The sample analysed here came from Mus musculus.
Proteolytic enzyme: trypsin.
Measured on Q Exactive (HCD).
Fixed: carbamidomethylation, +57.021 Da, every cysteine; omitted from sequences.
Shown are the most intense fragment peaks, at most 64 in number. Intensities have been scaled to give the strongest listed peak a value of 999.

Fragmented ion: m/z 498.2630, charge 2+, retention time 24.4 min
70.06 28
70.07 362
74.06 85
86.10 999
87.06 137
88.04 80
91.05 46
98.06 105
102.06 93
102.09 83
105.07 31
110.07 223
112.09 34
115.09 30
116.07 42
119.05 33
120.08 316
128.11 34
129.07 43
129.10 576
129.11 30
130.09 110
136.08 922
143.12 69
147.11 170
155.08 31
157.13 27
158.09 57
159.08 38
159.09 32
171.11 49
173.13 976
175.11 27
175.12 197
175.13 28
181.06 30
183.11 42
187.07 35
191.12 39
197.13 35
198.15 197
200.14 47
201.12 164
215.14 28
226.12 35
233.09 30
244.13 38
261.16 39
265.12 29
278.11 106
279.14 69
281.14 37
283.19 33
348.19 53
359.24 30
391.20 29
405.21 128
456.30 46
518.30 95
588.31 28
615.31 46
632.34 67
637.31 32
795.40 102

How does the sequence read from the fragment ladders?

Given a precursor m/z of 498.2630 and a charge of 2+, the neutral mass equals 994.511 Da.

From the C-terminus, the y series, with water plus one proton (19.018) as its origin:
y1 147.11: +128.09 = K
y2 261.16: +114.05 = N
y3 348.19: +87.03 = S
y4 405.21: +57.02 = G
y5 518.30: +113.09 = L/I
y6 632.34: +114.04 = N
y7 795.40: +163.06 = Y
Gap from the last y ion to MH+: 200.12 = a gap, perhaps L/I + S, or T + V

That gives <200.12>YNLGSNK; these steps do not settle the rest. L is written for L/I.

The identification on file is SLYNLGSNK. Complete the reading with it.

200.12 Da is SL, whose residues add up to 200.116.
Calculated mass 994.508 Da; observed 994.511 Da.

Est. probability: 99%
Peak labels: 86.10 = L/I immonium; 173.13 = a2; 136.08 = Y immonium; 129.10 = y1-H2O; 147.11 = y1; 201.12 = b2; 87.06 = N immonium; 405.21 = y4; 130.09 = y1-NH3; 278.11 = internal YN; 795.40 = y7; 518.30 = y5; 143.12 = internal LG-CO; 632.34 = y6; 348.19 = y3; 171.11 = internal LG; 615.31 = y6-NH3; 183.11 = b2-H2O; 261.16 = y2; 244.13 = y2-NH3; 391.20 = internal LYN